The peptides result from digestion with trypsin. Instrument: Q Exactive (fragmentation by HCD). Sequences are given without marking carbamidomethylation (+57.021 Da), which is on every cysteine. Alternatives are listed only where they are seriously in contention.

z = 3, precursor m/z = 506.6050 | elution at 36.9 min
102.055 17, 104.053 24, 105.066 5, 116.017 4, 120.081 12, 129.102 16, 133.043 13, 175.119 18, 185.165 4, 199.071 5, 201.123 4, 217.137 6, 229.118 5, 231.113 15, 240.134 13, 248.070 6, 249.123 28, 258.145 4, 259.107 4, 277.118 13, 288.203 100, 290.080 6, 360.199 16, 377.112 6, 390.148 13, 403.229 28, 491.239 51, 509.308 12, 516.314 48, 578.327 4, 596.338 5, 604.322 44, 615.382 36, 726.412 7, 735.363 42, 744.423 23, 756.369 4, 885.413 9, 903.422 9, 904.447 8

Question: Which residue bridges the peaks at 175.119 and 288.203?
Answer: The residue matching the gap of 113.084 is leucine or isoleucine (L/I), residue mass 113.084.

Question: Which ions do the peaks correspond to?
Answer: a1 102.055, imm(C(cam)) 133.043, y1 175.119, int. EV-CO 201.123, int. EV 229.118, b2-H2O 240.134, int. SC 248.070, b2 258.145, y2 288.203, int. CE 290.080, int. SCE 377.112, y3 403.229, b5-H2O 509.308, y4 516.314, b6-H2O 596.338, y5 615.382, y6-H2O 726.412, y6 744.423, b7-H2O 756.369, b8-H2O 885.413, b8 903.422, y7 904.447

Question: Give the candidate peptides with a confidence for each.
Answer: EKLGVSCEVIDLR (99%)

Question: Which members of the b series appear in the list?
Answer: b2 and b8.

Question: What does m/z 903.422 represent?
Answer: Ion b8 is the peak at m/z 903.422: the first 8 residues (EKLGVSCE), charge 1+.

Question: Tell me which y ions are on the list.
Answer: y1, y2, y3, y4, y5, y6 and y7.

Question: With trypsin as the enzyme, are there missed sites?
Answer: 1 found, after K2.